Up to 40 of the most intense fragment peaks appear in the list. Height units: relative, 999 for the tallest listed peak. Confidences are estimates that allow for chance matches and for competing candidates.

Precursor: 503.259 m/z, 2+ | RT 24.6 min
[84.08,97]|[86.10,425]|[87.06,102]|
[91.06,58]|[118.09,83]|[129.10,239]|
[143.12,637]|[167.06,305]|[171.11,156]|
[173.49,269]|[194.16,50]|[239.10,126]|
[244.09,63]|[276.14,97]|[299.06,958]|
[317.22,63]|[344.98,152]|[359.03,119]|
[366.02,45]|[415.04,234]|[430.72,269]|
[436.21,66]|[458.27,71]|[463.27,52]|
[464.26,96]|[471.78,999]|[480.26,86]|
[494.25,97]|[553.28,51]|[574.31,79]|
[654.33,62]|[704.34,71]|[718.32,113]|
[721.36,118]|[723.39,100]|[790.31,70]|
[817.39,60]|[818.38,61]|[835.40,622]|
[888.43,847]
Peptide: GLNEQM(ox)KAV
Conf.: 90%
Close rivals: -
Modified residues: oxidation on M6; Theoretical neutral mass: 1004.4961 Da; Cleavages seen: 6 of 8; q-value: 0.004; Measured neutral mass: 1004.503 Da; Stretches of unproven order: G1-L2, E4-Q5
Labelled peaks:
118.09	y1
317.22	y3
464.26	y4
721.36	y6
835.40	y7
171.11	b2
817.39	b7
888.43	b8
818.38	y7-NH3
436.21	b8-NH3++
143.12	a2
494.25	parent-H2O++
244.09	int NE
276.14	int M(ox)K
84.08	imm(K-NH3)
86.10	imm(L/I)
87.06	imm(N)

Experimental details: Sample source (organism): Homo sapiens. Experimental condition: run type: fraction series; strain: SK-N-MC expressing HLA-A*02:01; material: cells; health: Ewing sarcoma; treatment: untreated; extract: HLA class I peptides (bb7.2 immunoprecipitation); fraction: 4. Take into account that no protease digestion was applied to these peptides. The experiment used Orbitrap Fusion as its mass spectrometer.